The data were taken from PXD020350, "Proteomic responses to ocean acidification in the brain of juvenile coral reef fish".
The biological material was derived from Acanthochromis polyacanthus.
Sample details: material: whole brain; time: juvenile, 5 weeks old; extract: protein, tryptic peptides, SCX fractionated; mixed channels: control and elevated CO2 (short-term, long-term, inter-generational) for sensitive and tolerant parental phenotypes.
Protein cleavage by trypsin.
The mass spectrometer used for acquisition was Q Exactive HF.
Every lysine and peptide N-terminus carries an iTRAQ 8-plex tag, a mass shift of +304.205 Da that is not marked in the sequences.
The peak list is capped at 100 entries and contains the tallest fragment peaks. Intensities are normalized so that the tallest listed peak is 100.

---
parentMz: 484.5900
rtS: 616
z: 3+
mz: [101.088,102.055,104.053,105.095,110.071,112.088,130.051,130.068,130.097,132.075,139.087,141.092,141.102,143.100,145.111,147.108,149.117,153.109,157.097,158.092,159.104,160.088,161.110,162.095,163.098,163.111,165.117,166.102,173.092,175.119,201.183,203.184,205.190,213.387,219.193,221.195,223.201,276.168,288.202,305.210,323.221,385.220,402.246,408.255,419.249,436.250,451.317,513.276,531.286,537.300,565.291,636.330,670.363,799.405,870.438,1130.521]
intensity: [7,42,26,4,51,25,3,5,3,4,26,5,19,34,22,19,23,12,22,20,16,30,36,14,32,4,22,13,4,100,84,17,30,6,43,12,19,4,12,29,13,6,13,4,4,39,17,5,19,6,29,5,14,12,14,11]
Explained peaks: 175.119 = y(1) | 102.055 = imm(E) | 436.250 = b(1) | 565.291 = b(2) | 305.210 = whole tag | 104.053 = imm(M) | 112.088 = imm(R-NH3) | 158.092 = y(1)-NH3 | 531.286 = y(4) | 670.363 = y(5)-NH3 | 870.438 = y(7)-NH3 | 402.246 = y(3) | 288.202 = y(2) | 799.405 = y(6)-NH3 | 385.220 = y(3)-NH3 | 537.300 = a(2) | 513.276 = y(4)-H2O | 636.330 = b(3) | 408.255 = a(1)
Putative IDs: {"MEAERENIR": 0.99}
PTMs: only the fixed ones
Elemental formula: C52[13C]7H102N19[15N]O20S
Mass error: -1.6 ppm
Bond coverage: 7 of 8
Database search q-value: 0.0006
From protein: Complexin-1 (CPLX1, A0A3Q1ENJ0)
Organism: Acanthochromis polyacanthus
Observed mass: 1450.748 Da
Stretches of unproven order: E4-R5